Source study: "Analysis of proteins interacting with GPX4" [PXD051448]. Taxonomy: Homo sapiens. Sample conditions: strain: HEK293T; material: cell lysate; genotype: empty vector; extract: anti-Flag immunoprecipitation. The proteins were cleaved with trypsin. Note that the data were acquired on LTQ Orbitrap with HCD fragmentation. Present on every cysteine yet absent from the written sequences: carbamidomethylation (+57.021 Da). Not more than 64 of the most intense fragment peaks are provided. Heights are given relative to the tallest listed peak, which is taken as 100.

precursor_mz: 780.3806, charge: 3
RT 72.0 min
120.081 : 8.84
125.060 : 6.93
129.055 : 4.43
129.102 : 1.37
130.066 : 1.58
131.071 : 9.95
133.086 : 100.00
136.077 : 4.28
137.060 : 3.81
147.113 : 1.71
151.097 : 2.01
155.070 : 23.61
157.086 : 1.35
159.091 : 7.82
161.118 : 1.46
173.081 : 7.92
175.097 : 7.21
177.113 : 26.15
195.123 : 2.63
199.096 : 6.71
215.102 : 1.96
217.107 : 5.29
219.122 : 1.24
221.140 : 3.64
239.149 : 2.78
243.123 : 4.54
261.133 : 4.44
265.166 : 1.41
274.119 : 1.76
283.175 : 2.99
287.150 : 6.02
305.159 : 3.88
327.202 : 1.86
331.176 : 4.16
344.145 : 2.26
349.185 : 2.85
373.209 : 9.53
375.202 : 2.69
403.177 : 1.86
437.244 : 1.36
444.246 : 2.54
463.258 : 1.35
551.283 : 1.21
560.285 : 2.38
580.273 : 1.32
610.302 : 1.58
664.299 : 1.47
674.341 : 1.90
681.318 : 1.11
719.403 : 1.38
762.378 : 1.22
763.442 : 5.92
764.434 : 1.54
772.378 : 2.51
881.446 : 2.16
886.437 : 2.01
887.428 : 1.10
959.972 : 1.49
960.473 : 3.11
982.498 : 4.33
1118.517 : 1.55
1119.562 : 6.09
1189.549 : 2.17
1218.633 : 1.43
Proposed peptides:
1. FSWFIDD(-18.01)VEVHTAQTHAPEK (prob. 70%)
2. FSWFID(-18.01)DVEVHTAQTHAPEK (prob. 10%)
3. FSWFIDDVE(-18.01)VHTAQTHAPEK (prob. 5%)
Localization is not certain.
Precursor neutral mass: 2338.120 Da
Explained peaks (first sequence): immonium F = 120.081, y1-H2O = 129.102, y2-NH3++ = 130.066, y1 = 147.113, immonium W = 159.091, y3 = 373.209, b3-H2O = 403.177, y4 = 444.246, y10-H2O++ = 551.283, y10++ = 560.285, y12++ = 674.341, y14++ = 772.378, y8 = 881.446, y16++ = 886.437, y17++ = 959.972, y17++ isotope = 960.473, y9 = 982.498, y10 = 1119.562, y11 = 1218.633